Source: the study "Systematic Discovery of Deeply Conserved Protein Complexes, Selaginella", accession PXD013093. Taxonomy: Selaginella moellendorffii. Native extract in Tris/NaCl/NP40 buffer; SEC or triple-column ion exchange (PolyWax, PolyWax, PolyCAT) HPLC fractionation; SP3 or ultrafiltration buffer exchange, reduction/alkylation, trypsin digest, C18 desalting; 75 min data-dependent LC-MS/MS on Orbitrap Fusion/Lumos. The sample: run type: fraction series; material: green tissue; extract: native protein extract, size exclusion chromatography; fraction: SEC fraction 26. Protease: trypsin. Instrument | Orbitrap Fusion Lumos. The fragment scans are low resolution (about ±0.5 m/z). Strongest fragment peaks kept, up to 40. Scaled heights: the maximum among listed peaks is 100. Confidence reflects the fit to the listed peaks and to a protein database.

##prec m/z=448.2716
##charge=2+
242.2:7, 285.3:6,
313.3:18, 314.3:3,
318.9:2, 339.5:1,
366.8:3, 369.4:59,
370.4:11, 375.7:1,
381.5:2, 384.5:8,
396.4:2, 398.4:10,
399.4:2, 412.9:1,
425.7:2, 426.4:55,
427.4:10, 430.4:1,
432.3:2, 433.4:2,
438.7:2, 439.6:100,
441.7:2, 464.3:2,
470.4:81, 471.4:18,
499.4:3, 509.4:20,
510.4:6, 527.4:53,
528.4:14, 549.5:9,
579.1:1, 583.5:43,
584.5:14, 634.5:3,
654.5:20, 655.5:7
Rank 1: AGLALTPPR
Chance of being right: 99%
Calculated monoisotopic mass: 894.5287 Da
Error: -0.1 ppm
Cleavages seen: 5 of 8
Cleavage: one end was not made by the enzyme
Peak annotations:
242.2	b3
285.3	a4
313.3	b4
369.4	y3
370.4	y3 isotope
384.5	y7++
398.4	a5
426.4	b5
427.4	b5 isotope
439.6	p-H2O++
470.4	y4
471.4	y4 isotope
499.4	a6
509.4	b6-H2O
527.4	b6
528.4	b6 isotope
583.5	y5
584.5	y5 isotope
654.5	y6
655.5	y6 isotope